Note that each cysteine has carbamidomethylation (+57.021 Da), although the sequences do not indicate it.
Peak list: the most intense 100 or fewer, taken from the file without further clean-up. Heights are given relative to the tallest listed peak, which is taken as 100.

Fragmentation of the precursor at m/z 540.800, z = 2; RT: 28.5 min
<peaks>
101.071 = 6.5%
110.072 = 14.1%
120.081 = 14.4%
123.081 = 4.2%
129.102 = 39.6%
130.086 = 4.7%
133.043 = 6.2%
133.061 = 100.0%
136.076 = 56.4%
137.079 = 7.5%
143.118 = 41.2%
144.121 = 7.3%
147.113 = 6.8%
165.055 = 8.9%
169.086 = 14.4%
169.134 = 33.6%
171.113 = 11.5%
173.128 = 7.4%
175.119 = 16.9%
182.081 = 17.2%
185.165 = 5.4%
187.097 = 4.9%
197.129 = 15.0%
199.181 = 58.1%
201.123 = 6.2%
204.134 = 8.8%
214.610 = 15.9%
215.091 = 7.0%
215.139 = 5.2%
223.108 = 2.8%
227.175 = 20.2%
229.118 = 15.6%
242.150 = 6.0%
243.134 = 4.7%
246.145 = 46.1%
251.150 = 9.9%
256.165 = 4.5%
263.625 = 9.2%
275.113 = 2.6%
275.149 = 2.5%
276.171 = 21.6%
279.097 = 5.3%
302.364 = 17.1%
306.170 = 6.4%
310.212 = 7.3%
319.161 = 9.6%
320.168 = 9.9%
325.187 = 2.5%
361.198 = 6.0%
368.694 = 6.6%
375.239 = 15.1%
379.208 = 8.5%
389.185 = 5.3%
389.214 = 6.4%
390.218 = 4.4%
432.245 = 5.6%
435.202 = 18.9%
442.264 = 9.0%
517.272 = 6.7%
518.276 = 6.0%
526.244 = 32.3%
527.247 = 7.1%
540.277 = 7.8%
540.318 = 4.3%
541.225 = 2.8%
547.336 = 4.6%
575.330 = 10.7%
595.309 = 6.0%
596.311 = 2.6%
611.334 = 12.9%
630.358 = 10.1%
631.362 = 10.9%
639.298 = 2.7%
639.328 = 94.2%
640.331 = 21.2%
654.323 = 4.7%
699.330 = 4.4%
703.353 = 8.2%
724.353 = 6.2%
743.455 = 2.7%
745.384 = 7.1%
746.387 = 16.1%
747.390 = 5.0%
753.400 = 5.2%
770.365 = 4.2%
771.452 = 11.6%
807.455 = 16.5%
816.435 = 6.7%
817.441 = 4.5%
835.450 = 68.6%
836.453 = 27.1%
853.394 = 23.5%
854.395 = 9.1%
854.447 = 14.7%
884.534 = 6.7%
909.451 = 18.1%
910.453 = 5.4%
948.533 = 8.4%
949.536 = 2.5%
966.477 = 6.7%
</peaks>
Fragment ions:
immonium Q 101.071
immonium H 110.072
y1 133.061
y2-NH3 229.118
y2 246.145
b2 251.150
b4++ 263.625
int LPV 310.212
b5++ 320.168
b3-H2O 361.198
b6++ 368.694
b3 379.208
int LQM[+15.9949] 389.185
y4 442.264
b4 526.244
b4 isotope 527.247
b5-CH4SO 575.330
a5 611.334
b5 639.328
b5 isotope 640.331
b7-CH4SO 771.452
a7 807.455
b7 835.450
b7 isotope 836.453
b8-CH4SO 884.534
b8 948.533
b8 isotope 949.536
Plausible peptides:
#1 HLQM[+15.9949]LPVIN - 99%
Mods: oxidation on M4; Chemical formula: C48H81N13O13S; Calculated mass: 1079.5798 Da; Share of listed intensity explained: 42%; Bonds covered: 7 of 8; Neutral mass: 1079.585 Da; Specificity: one end was not made by the enzyme; Order not shown by the fragments: H1-L2

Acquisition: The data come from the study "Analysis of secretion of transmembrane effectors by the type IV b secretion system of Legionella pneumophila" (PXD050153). Source organism: Legionella pneumophila. The enzyme used for digestion was trypsin. Acquisition: HCD on Q Exactive.